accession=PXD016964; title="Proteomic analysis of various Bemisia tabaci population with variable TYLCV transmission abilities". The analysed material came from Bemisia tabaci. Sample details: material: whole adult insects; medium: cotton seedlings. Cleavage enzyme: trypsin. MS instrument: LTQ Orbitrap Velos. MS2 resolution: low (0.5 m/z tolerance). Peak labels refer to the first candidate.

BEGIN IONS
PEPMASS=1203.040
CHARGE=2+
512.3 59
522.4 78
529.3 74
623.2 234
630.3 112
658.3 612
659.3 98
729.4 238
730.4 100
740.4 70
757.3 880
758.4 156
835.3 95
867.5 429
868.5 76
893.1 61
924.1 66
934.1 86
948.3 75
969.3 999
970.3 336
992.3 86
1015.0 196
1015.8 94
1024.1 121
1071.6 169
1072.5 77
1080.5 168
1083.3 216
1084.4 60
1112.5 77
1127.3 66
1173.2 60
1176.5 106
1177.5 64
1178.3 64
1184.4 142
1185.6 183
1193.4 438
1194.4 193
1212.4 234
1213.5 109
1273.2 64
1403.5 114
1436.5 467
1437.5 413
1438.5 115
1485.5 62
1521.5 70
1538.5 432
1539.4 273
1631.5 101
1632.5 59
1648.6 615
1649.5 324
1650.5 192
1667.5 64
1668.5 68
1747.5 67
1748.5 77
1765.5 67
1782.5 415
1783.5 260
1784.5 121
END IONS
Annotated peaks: y5+ at 623.2, y7+ at 867.5, y10+ at 1193.4, y12+ at 1436.5, y14+ at 1648.6, b4+ at 529.3, b5+ at 658.3, b6+ at 757.3, b8+ at 969.3, b9+ at 1083.3, b10+ at 1212.4, b13+ at 1538.5, b14+ at 1667.5, b15+ at 1782.5, b17++ at 1024.1, b18++ at 1080.5, y10-NH3+ at 1176.5, b4-NH3+ at 512.3, b6-NH3+ at 740.4, b13-NH3+ at 1521.5, b15-NH3+ at 1765.5, a5+ at 630.3, a6+ at 729.4, a10+ at 1184.4, b5+ M+1 at 659.3, b6+ M+1 at 758.4, y7+ M+1 at 868.5, b8+ M+1 at 970.3, b9+ M+1 at 1084.4, y10-NH3+ M+1 at 1177.5, b10+ M+1 at 1213.5, y12+ M+1 at 1437.5, b13+ M+1 at 1539.4, y14+ M+1 at 1649.5, b14+ M+1 at 1668.5, b15+ M+1 at 1783.5
Hits:
- RENEEVPDNEPNDEDTYIVK (99%)
Mods: none | Chemical formula: C100H153N27O42 | Bonds covered: 11 of 19 | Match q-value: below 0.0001 | From protein: RRM domain-containing protein (BEMITA_LOCUS3482, A0A9P0CDV2) | Species: Bemisia tabaci | Neutral mass: 2404.065 Da | Order taken from the database: R1-E4, P7-D8, P11-D13, T16-Y17, V19-K20